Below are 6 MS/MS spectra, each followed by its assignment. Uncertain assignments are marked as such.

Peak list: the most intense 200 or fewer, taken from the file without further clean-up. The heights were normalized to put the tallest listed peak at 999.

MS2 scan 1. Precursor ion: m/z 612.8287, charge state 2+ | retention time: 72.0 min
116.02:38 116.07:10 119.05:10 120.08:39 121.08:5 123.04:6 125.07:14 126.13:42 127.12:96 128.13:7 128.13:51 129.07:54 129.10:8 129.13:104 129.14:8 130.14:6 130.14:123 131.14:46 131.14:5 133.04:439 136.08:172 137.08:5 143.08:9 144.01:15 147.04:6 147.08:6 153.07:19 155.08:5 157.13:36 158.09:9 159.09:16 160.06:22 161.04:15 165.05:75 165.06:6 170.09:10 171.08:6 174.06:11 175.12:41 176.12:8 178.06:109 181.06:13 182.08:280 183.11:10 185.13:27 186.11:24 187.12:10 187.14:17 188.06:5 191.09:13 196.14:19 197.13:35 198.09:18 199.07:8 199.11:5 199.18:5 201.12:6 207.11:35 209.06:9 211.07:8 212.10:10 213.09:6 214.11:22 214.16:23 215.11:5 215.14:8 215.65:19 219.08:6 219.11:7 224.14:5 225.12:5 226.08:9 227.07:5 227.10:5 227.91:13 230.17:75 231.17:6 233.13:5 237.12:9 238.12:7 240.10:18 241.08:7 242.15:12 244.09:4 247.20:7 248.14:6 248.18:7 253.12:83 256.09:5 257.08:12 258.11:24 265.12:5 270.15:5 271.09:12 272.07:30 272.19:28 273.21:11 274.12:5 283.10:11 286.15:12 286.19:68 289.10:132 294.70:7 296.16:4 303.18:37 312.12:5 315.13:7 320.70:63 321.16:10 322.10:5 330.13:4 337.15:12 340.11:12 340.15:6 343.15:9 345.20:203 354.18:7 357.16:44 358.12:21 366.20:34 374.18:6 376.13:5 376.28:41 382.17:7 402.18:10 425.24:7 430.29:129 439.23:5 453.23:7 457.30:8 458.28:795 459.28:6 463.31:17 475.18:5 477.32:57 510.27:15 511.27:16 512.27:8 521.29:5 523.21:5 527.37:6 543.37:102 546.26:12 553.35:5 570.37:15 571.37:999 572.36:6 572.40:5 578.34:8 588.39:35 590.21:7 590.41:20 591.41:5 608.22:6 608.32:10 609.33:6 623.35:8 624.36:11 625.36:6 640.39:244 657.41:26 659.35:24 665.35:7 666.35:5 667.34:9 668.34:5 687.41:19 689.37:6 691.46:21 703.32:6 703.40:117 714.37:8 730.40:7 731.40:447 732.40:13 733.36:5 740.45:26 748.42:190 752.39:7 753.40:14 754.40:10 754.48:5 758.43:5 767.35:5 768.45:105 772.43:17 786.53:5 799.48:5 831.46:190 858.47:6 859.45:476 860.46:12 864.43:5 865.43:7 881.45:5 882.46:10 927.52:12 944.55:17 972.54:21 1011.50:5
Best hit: [TMT6plex]-DIIC[Carbamidomethyl]QIAY
Estimated confidence: almost certain
Mods: a TMT 6/10/11-plex tag on the N-terminus and carbamidomethylation on C4
Monoisotopic mass: 1223.6423 Da
Protein: Large ribosomal subunit protein uL18 (RPL5, P46777)
Protein's organism: Homo sapiens
Peptide ends: one end was not made by the enzyme
Residues the ladder does not order: none
Ion assignments:
ion	m/z
b3	571.37
b2	458.28
b5	859.45
b4	731.40
imm(C(cam))	133.04
y1	182.08
b1	345.20
a5	831.46
imm(Y)	136.08
internal C[Carbamidomethyl]Q	289.10
a2	430.29
reporter ion	130.14
a4	703.40
reporter ion	129.13
a3	543.37
reporter ion	127.12
y2	253.12
cleaved tag	230.17
reporter ion	128.13
reporter ion	131.14
reporter ion	126.13
internal IA-CO	157.13
y3	366.20
internal IA	185.13
internal QI-CO	214.16
b6	972.54
a6	944.55
b4 iso1	732.40
b5 iso1	860.46
internal QI	242.15
internal IC[Carbamidomethyl]Q	402.18
reporter ion	129.14
reporter ion	128.13
b2 iso1	459.28
cleaved tag iso1	231.17
b3 iso1	572.36
reporter ion	130.14
reporter ion	131.14
internal IC[Carbamidomethyl]	274.12
imm(Y) iso1	137.08
b3-H2O	553.35

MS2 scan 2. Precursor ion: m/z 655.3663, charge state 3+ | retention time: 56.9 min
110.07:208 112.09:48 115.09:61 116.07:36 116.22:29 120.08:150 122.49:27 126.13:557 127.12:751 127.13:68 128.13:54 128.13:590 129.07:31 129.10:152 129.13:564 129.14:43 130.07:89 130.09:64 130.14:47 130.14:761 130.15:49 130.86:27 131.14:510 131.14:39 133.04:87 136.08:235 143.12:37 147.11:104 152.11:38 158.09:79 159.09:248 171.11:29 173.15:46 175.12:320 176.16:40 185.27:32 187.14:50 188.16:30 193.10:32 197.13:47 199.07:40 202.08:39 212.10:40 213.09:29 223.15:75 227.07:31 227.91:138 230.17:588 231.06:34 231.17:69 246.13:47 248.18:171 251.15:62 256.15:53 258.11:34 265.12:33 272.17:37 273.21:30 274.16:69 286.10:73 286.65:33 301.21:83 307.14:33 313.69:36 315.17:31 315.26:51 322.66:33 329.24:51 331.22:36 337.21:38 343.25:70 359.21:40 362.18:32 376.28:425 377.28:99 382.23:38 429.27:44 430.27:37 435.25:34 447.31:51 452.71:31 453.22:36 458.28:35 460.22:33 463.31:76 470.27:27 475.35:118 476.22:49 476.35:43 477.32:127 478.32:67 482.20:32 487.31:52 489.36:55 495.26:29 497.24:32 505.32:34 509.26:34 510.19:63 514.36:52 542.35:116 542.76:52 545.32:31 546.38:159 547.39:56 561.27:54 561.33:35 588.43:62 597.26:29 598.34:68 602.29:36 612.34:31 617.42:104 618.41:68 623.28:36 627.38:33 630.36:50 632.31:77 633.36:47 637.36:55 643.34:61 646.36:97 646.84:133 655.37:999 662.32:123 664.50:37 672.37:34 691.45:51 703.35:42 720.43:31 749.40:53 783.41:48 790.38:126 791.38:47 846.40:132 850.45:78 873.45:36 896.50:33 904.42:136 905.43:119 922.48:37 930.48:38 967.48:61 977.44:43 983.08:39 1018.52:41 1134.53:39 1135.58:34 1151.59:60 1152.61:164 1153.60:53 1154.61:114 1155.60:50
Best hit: [TMT6plex]-DDTTQNITEVAAVK[TMT6plex] picked at isotope +1
Estimated confidence: almost certain
Mods: a TMT 6/10/11-plex tag on the N-terminus and a TMT 6/10/11-plex tag on K14
Monoisotopic mass: 1962.0675 Da
Protein: Little elongation complex subunit 1 (ICE1, Q9Y2F5)
Protein's organism: Homo sapiens
Residues the ladder does not order: D1-D2, I7-V10
Ion assignments:
ion	m/z
reporter ion	130.14
reporter ion	127.12
reporter ion	128.13
cleaved tag	230.17
reporter ion	129.13
reporter ion	126.13
reporter ion	131.14
y1	376.28
y3	546.38
b6	904.42
b5	790.38
b4	662.32
b6 iso1	905.43
y2	475.35
y4	617.42
y1 iso1	377.28
cleaved tag iso1	231.17
reporter ion	127.13
y3 iso1	547.39
b3	561.27
reporter ion	128.13
reporter ion	130.15
reporter ion	130.14
reporter ion	129.14
y2 iso1	476.35
reporter ion	131.14
b2	460.22

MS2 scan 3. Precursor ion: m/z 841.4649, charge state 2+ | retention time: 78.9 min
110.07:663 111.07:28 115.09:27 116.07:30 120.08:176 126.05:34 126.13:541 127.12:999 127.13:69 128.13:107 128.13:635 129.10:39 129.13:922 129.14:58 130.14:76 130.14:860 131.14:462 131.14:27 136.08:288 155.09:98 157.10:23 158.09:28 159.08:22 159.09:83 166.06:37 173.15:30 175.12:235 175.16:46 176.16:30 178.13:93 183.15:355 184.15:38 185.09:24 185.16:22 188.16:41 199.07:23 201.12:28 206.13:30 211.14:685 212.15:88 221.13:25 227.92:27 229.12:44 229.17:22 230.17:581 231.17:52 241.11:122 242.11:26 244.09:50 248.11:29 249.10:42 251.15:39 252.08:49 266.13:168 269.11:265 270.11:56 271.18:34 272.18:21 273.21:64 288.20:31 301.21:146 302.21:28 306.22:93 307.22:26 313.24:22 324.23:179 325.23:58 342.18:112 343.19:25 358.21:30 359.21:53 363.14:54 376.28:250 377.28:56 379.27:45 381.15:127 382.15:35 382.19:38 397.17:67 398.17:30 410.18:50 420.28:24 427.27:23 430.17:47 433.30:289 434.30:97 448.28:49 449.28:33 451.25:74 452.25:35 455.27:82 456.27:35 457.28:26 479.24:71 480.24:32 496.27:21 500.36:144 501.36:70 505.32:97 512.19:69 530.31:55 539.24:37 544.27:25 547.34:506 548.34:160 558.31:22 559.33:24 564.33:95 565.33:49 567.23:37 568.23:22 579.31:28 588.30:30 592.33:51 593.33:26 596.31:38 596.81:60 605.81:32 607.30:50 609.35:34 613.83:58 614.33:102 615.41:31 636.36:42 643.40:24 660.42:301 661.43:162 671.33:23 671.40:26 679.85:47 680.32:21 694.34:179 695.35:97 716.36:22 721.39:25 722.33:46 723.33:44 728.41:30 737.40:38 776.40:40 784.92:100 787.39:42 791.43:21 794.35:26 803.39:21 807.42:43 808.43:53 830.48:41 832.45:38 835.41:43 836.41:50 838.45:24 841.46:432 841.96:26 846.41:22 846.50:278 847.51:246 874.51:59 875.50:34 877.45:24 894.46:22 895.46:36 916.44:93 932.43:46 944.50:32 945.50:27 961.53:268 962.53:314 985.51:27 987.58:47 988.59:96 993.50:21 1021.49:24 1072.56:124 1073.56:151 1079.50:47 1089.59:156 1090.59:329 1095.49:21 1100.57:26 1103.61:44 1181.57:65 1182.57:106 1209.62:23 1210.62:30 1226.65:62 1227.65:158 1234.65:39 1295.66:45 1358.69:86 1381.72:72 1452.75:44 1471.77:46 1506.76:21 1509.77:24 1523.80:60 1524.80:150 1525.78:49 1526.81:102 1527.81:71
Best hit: [TMT6plex]-AFMDISATDLVLR picked at isotope +1
Estimated confidence: more likely than not
Ion assignments:
ion	m/z
reporter ion	127.12
reporter ion	129.13
reporter ion	130.14
reporter ion	128.13
cleaved tag	230.17
reporter ion	126.13
reporter ion	131.14
y1	175.12
b4	694.34
imm(F)	120.08
b1	301.21
y4	500.36
reporter ion	128.13
b9 iso1	1182.57
b4 iso1	695.35
y9 iso1	988.59
reporter ion	130.14
y4 iso1	501.36
reporter ion	127.13
b9	1181.57
a1	273.21
y8	874.51
reporter ion	129.14
b5 iso1	808.43
cleaved tag iso1	231.17
b2	448.28
y9	987.58
b5	807.42
precursor-NH3++	832.45
b6 iso1	895.46
y2-NH3	271.18
y8 iso1	875.50
y2	288.20
y1-NH3	158.09
b3	579.31
b1 iso1	302.21
reporter ion	131.14
a2	420.28
b6	894.46

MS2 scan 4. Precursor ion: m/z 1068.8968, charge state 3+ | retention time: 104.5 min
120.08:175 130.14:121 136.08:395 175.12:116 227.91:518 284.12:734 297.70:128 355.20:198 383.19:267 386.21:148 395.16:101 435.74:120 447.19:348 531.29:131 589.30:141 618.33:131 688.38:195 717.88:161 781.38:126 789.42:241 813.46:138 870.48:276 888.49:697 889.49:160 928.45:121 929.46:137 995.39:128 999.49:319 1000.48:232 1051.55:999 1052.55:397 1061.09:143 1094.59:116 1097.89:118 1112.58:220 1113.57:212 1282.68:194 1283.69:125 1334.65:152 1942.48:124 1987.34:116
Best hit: [TMT6plex]-EETVTVYPADVVLFEGILAFYSQEVR picked at isotope +1
Estimated confidence: almost certain
Mods: a TMT 6/10/11-plex tag on the N-terminus
Monoisotopic mass: 3202.6641 Da
Protein: Uridine-cytidine kinase 2 (UCK2, Q9BZX2)
Protein's organism: Homo sapiens
Residues the ladder does not order: E1-T3, P8-D10, V11-E15, G16-I17, Q23-V25
Ion assignments:
ion	m/z
b7	1051.55
internal PAD	284.12
b6	888.49
b7 iso1	1052.55
imm(Y)	136.08
internal YPAD	447.19
y8	999.49
b6-H2O	870.48
internal PADV	383.19
b5	789.42
y9	1112.58
y9 iso1	1113.57
b4	688.38
y11	1282.68
imm(F)	120.08
b6 iso1	889.49
b10	1334.65
y3-NH3	386.21
b3	589.30
y7 iso1	929.46
y4	531.29
y5	618.33
y6	781.38
y11 iso1	1283.69
reporter ion	130.14
y7	928.45
y1	175.12

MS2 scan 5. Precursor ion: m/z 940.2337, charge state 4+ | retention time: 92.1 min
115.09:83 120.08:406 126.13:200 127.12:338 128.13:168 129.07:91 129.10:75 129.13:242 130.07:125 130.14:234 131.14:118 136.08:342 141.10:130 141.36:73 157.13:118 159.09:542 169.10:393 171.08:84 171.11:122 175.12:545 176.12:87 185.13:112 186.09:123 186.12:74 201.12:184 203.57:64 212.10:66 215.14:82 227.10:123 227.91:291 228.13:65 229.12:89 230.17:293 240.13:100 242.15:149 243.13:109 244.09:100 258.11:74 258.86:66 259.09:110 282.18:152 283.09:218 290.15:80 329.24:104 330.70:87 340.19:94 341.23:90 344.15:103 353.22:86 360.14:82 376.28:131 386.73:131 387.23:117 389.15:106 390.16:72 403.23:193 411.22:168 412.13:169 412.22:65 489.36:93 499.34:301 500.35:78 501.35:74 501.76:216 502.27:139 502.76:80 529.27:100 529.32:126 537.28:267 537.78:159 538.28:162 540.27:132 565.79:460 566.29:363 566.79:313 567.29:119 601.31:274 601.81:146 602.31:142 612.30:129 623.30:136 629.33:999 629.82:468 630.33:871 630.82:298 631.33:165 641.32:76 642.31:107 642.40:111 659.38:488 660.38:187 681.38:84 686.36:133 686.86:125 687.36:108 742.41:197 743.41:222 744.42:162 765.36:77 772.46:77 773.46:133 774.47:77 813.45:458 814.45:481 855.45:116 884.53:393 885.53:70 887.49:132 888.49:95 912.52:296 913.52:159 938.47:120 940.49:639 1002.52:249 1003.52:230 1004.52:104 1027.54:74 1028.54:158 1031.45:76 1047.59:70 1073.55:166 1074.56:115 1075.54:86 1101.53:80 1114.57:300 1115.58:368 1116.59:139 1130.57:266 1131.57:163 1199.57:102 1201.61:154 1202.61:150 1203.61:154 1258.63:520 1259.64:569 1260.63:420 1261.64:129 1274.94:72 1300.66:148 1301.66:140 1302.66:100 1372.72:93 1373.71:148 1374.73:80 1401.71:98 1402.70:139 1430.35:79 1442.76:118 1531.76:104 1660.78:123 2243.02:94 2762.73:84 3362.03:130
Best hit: [TMT6plex]-VGLC[Carbamidomethyl]LDDAGAGLALSTAPALEETWSDVALPELDR picked at isotope +3
Estimated confidence: almost certain
Mods: a TMT 6/10/11-plex tag on the N-terminus and carbamidomethylation on C4
Monoisotopic mass: 3753.8974 Da
Protein: Pericentrin (PCNT, O95613)
Protein's organism: Homo sapiens
Residues the ladder does not order: G2-L3, L12-A13, L14-E22, P30-E31
Ion assignments:
ion	m/z
y5	629.33
y5 iso1	630.33
b11 iso1	1259.64
y1	175.12
imm(W)	159.09
b11	1258.63
b4	659.38
y7 iso1	814.45
y7	813.45
b11 iso2	1260.63
y10 iso1	1115.58
reporter ion	127.12
b3	499.34
y10	1114.57
y8	912.52
cleaved tag	230.17
b9	1130.57
b7	1002.52
reporter ion	129.13
reporter ion	130.14
b7 iso1	1003.52
y6 iso1	743.41
reporter ion	126.13
y6	742.41
y3	403.23
b4 iso1	660.38
reporter ion	128.13
internal PALE	411.22
b8	1073.55
y5 iso2	631.33
b9 iso1	1131.57
y6 iso2	744.42
y8 iso1	913.52
y9 iso1	1028.54
b10 iso2	1203.61
b10	1201.61
internal PAL	282.18
b10 iso1	1202.61
internal AGL	242.15
y11	1300.66
y11 iso1	1301.66
y10 iso2	1116.59
y12 iso1	1402.70
b5 iso1	773.46
internal PALEE	540.27
b6	887.49
y5-NH3	612.30
b11 iso3	1261.64
internal GAG	186.09
b13	1442.76
reporter ion	131.14
b8 iso1	1074.56
y11-NH3++	642.31
internal C[Carbamidomethyl]LD	389.15
b7 iso2	1004.52
b1	329.24
internal LDD	344.15
internal APA	240.13
internal DAG	244.09
y11 iso2	1302.66
y12	1401.71
b6 iso1	888.49
internal LPE	340.19
y1 iso1	176.12
internal APAL	353.22
internal EET	360.14
y2	290.15
b3 iso1	500.35
b5	772.46
b5 iso2	774.47
internal PALEET	641.32
y9	1027.54
b3 iso2	501.35
internal PALE iso1	412.22

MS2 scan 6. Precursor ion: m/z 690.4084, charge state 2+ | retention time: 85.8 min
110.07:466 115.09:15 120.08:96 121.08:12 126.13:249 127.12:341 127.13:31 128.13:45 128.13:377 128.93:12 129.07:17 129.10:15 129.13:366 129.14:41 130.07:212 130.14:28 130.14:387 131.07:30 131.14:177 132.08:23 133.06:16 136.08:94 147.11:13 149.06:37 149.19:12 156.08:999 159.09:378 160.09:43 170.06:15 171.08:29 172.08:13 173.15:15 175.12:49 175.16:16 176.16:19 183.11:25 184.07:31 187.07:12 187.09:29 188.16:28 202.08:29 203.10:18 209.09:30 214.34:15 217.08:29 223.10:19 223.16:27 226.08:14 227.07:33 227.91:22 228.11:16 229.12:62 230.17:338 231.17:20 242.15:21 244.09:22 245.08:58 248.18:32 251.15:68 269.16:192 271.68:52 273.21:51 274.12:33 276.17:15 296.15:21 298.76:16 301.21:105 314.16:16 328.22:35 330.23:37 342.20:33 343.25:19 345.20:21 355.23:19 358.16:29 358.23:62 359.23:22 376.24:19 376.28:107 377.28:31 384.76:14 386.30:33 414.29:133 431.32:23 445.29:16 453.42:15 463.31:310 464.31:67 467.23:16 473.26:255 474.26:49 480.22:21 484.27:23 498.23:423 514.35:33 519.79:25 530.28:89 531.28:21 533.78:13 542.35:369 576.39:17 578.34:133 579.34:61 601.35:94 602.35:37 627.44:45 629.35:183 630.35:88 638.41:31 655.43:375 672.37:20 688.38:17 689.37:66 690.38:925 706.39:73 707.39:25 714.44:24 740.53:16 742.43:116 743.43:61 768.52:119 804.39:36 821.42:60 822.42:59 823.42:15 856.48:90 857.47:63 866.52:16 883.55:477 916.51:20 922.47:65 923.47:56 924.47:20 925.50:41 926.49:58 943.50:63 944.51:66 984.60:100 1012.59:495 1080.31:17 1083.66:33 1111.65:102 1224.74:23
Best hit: [TMT6plex]-ALQLLDEVLH
Estimated confidence: almost certain
Mods: a TMT 6/10/11-plex tag on the N-terminus
Monoisotopic mass: 1378.8023 Da
Protein: Mothers against decapentaplegic homolog 4 (SMAD4, Q13485)
Protein's organism: Homo sapiens
Peptide ends: one end was not made by the enzyme
Residues the ladder does not order: none
Ion assignments:
ion	m/z
y1	156.08
b7	1012.59
b6	883.55
imm(H)	110.07
reporter ion	130.14
reporter ion	128.13
b4	655.43
b3	542.35
reporter ion	129.13
reporter ion	127.12
cleaved tag	230.17
reporter ion	126.13
y2	269.16
reporter ion	131.14
b2	414.29
b5	768.52
b1	301.21
b8	1111.65
a7	984.60
y2-H2O	251.15
internal LD	229.12
internal DE	245.08
a1	273.21
a4	627.44
reporter ion	128.13
reporter ion	129.14
a8	1083.66
a2	386.30
a3	514.35
internal DE-H2O	227.07
internal LLD	342.20
b4-NH3	638.41
reporter ion	127.13
internal LDE	358.16
internal DE-CO	217.08
reporter ion	130.14
b9	1224.74
internal LQ	242.15
cleaved tag iso1	231.17
internal LQL	355.23
a5	740.53
b6-NH3	866.52

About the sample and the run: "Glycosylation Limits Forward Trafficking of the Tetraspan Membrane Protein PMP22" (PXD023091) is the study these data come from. The biological source of the sample is Homo sapiens. The sample: strain: HEK293; material: cell lysate; treatment: anti-myc co-immunoprecipitation (PMP22 bait); extract: anti-myc immunoprecipitate; method: TMT 6-plex, MudPIT LC-MS/MS. Enzyme: trypsin. Tandem mass spectra were obtained by HCD.